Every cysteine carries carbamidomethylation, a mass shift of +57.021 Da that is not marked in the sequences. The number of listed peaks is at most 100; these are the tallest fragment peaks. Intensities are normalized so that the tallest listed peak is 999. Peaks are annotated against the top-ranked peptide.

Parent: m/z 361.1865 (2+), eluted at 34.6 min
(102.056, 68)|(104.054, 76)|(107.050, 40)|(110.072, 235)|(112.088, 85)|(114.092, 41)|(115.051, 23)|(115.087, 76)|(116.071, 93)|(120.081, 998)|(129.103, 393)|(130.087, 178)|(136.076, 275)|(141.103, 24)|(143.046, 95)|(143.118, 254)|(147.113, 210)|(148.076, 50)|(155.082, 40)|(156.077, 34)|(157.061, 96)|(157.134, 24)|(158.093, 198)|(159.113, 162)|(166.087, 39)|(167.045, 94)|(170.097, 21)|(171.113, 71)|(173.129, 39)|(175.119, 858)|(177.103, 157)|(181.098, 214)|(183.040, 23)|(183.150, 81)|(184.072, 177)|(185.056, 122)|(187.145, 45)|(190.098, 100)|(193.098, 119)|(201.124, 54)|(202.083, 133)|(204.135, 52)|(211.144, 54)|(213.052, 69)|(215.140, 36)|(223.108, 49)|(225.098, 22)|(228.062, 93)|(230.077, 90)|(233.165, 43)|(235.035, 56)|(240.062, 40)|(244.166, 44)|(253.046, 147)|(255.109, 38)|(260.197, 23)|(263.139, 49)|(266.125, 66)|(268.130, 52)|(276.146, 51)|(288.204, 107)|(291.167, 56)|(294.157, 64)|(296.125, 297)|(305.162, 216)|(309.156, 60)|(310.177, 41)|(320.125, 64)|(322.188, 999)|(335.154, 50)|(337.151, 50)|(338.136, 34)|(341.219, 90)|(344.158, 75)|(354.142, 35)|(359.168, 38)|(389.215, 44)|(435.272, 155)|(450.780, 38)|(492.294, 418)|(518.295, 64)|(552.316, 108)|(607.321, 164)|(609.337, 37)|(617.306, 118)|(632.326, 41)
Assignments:
175.119: y_1
322.188: y_2
435.272: y_3
492.294: y_4
607.321: y_5
115.051: b_2
230.077: b_3
158.093: y_1-NH3
305.162: y_2-NH3
202.083: a_3
112.088: Imm-R-NH3
120.081: Imm-F
Leading candidate: GGDGLFR (95%)
Molecular formula: C31H48N10O10
Calculated monoisotopic mass: 720.3555 Da
Explained intensity: 41%
Bond coverage: 5 of 6
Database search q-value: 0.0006
Taxon: Equus caballus
Termini: one end was not made by the enzyme
Order not fixed by the main ion series: none

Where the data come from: The sample was taken from Equus caballus. Conditions of this sample: material: synovial fluid; extract: ProteoMiner depleted. For digestion, trypsin was used. Instrument = Q Exactive.